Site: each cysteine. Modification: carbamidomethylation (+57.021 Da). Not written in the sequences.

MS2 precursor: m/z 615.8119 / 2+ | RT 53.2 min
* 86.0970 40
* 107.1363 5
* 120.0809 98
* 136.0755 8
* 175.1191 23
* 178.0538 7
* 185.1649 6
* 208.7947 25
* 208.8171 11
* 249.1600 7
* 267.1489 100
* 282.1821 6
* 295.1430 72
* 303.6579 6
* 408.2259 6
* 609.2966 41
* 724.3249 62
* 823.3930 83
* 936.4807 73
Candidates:
1) FFIVDAFTDR, very strong
Chemical formula: C59H83N13O16; Mass error: +1.0 ppm; Bond coverage: 5 of 9; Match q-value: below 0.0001; Taxon: Amycolatopsis mediterranei; Observed mass: 1229.609 Da
Marked peaks:
* 86.0970 40 <imm. L/I>
* 107.1363 5 <unknown>
* 120.0809 98 <imm. F>
* 136.0755 8 <unknown>
* 175.1191 23 <y1>
* 178.0538 7 <unknown>
* 185.1649 6 <unknown>
* 208.7947 25 <unknown>
* 208.8171 11 <unknown>
* 249.1600 7 <unknown>
* 267.1489 100 <a2>
* 282.1821 6 <unknown>
* 295.1430 72 <b2>
* 303.6579 6 <unknown>
* 408.2259 6 <b3>
* 609.2966 41 <y5>
* 724.3249 62 <y6>
* 823.3930 83 <y7>
* 936.4807 73 <y8>

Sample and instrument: Sample species: Amycolatopsis mediterranei S699. Recorded for this sample: material: cells. Cleaved with trypsin. Instrument = Q Exactive.